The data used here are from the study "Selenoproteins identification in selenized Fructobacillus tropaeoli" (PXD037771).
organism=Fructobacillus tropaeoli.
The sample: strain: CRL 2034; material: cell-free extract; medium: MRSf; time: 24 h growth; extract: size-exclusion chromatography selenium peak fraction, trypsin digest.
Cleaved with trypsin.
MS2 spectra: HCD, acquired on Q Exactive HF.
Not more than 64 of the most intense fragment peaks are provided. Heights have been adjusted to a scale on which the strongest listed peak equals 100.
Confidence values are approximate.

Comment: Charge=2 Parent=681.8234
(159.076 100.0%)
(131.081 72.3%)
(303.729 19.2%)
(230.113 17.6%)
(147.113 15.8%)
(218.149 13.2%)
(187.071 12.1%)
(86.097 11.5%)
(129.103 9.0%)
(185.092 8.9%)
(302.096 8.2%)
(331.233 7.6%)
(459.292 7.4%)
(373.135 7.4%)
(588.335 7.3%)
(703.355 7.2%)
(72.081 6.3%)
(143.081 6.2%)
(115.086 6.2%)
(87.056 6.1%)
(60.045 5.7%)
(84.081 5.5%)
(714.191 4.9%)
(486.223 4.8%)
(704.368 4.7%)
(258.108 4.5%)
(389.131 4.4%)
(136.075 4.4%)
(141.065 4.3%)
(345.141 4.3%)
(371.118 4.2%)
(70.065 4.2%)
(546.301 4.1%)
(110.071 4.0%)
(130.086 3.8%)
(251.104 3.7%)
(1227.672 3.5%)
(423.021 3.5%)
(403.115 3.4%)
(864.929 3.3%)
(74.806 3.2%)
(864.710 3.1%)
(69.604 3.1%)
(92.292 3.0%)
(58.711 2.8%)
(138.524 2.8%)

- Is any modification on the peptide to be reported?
  Nope.

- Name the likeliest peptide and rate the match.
    SAADDSLDEQLAK [99%]

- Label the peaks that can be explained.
  b2+ 159.076
a2+ 131.081
b3+ 230.113
y1+ 147.113
y2+ 218.149
int. AD 187.071
Imm-L/I 86.097
y1-H2O+ 129.103
int. ADD 302.096
y3+ 331.233
y4+ 459.292
int. DEQ 373.135
y5+ 588.335
y6+ 703.355
int. AA 143.081
int. AA-CO 115.086
a1+ 60.045
Imm-K-NH3 84.081
int. EQ 258.108
int. ADDS 389.131
b2-H2O+ 141.065
b4+ 345.141
y1-NH3+ 130.086

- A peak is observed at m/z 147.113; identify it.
  You are looking at y1+ at m/z 147.113, which corresponds to the last residue (K), charge 1+.

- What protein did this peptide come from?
  Late embryogenesis abundant protein (FTRO_0012200, A0A3F3GWU1), residues 83 to 95.